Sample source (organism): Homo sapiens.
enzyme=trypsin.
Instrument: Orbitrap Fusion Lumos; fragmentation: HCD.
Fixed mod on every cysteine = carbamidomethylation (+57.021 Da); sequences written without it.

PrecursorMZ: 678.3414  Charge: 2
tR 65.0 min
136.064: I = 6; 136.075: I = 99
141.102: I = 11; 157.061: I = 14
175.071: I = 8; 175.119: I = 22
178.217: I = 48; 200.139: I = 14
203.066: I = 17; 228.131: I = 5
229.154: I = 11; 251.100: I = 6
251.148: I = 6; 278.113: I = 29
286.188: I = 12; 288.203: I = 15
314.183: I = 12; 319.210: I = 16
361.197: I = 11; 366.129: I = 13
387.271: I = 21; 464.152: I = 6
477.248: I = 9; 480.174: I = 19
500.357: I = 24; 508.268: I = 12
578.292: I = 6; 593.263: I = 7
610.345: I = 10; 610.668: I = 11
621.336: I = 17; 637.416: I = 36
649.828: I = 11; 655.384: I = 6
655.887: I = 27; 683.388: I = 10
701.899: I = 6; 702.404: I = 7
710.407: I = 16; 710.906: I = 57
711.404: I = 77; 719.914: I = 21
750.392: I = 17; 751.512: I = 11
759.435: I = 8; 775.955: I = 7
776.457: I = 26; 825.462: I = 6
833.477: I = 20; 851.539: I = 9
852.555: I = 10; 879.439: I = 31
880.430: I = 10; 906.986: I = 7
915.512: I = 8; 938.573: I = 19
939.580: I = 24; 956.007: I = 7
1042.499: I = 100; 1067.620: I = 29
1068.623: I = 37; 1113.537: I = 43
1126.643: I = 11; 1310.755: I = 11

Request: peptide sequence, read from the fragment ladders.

For precursor m/z 678.3414 and charge 2+: neutral mass 1354.668 Da.

In the y series, reading runs from the C-terminus and begins at water plus a proton (19.018):
y1 175.119: +156.101 = R
y2 361.197: +186.078 = W
y3 508.268: +147.071 = F
y5 750.392: +242.124 = a gap, perhaps E + L/I, or K + N
y6 879.439: +129.047 = E
y7 1042.499: +163.060 = Y
y8 1113.537: +71.038 = A
The whole peptide (MH+) lies 242.14 above the last y ion, matching a gap, perhaps E + L/I, or K + N

With a proton (1.007) as the starting point, the b ladder from the N-terminus reads:
b? 314.183: +313.176 = a gap (residues unknown)
b? 477.248: +163.065 = Y

The steps fix <gap 242.14>AYE<gap 242.124>FWR, where a mass stands for residues that they leave open.

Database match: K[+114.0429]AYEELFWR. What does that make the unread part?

- K[+114.0429]: calculated 242.138, observed 242.14
- EL: calculated 242.127, observed 242.124
Calculated mass 1354.667 Da; observed 1354.668 Da.

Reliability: 99%
Ions assigned: 1042.499 = y7, 136.075 = imm(Y), 1113.537 = y8, 879.439 = y6, 175.119 = y1, 750.392 = y5, 314.183 = b2, 508.268 = y3, 286.188 = a2, 361.197 = y2, 477.248 = b3